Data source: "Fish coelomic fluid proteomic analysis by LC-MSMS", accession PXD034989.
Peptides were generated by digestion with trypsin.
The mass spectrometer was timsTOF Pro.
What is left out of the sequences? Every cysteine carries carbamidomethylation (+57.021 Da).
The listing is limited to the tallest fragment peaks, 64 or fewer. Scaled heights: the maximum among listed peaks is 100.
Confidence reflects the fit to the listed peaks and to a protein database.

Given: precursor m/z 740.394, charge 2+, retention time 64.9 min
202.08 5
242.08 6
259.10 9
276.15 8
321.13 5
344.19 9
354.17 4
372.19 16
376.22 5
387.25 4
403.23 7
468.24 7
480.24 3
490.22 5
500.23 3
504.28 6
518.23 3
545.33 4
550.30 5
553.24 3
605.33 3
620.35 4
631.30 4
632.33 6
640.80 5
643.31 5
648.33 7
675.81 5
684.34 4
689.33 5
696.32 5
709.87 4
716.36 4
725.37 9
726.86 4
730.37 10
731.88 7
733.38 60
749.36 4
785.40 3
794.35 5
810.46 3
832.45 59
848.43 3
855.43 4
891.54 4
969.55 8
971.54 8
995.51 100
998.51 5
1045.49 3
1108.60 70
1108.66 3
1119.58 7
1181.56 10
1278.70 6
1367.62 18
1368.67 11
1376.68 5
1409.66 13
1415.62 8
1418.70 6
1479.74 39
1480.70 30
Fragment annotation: 403.23 -> y3; 504.28 -> y4; 632.33 -> y5; 733.38 -> y6; 832.45 -> y7; 995.51 -> y8; 1108.60 -> y9; 1278.70 -> y11; 202.08 -> b2; 259.10 -> b3; 372.19 -> b4; 648.33 -> b6; 716.36 -> y6-NH3; 242.08 -> b3-NH3; 354.17 -> b4-H2O; 468.24 -> b5-NH3; 631.30 -> b6-NH3; 730.37 -> b7-NH3; 731.88 -> precursor-NH3 2+; 376.22 -> int(LYV)
Sequence: NSGILYVTQTLDR
Match probability: 99%
Runners-up: none
Modified residues: none | Share of listed intensity explained: 56% | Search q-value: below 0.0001 | Neutral mass: 1478.773 Da | Residues whose order the peaks leave open: N1-S2, L11-R13